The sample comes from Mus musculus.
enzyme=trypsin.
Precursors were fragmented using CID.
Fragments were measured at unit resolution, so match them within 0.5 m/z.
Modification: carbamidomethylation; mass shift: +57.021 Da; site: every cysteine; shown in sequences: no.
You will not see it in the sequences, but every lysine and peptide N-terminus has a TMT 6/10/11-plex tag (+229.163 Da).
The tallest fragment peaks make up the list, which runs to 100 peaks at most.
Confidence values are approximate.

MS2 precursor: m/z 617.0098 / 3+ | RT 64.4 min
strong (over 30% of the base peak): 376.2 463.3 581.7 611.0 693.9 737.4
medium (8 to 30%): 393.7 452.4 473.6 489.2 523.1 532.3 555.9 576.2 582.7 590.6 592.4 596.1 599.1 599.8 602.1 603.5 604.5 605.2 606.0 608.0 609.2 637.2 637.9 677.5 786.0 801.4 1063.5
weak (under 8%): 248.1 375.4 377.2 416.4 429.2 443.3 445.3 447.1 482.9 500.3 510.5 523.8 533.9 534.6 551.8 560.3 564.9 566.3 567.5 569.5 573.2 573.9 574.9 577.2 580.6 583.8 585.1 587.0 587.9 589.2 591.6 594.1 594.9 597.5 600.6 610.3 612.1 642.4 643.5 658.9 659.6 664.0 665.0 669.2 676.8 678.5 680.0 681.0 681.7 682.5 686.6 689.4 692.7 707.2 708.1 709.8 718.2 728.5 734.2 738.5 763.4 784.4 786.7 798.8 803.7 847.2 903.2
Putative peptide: AADSLDTCPILSK
Reliability: 0.99
Not ruled out: none in contention
Elemental formula: C74[13C]8H139N17[15N]2O26S; Theoretical neutral mass: 1848.0068 Da; Precursor mass error: +0.4 ppm; Explained intensity: 46%; Cleavages seen: 7 of 12; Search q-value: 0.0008; Protein match: Zinc finger protein 512B (Zfp512b, B7ZCR6); Protein's organism: Mus musculus; Precursor neutral mass: 1848.008 Da; Order taken from the database: A1-L5, D6-T7
Fragment matches:
y_1 +K 376.2
y_2 +S 463.3
y_3 +L 576.2
y_4 +I 689.4
y_5²⁺ +P 393.7
y_6²⁺ +C 473.6
y_8²⁺ +DT 581.7
b_7²⁺ 452.4
b_8 +C 1063.5
b_8²⁺ 532.3
b_10²⁺ +PI 637.2
b_11²⁺ +L 693.9
b_12²⁺ +S 737.4
prec-H2O³⁺ 611.0
y_1 13C 377.2
y_3 13C 577.2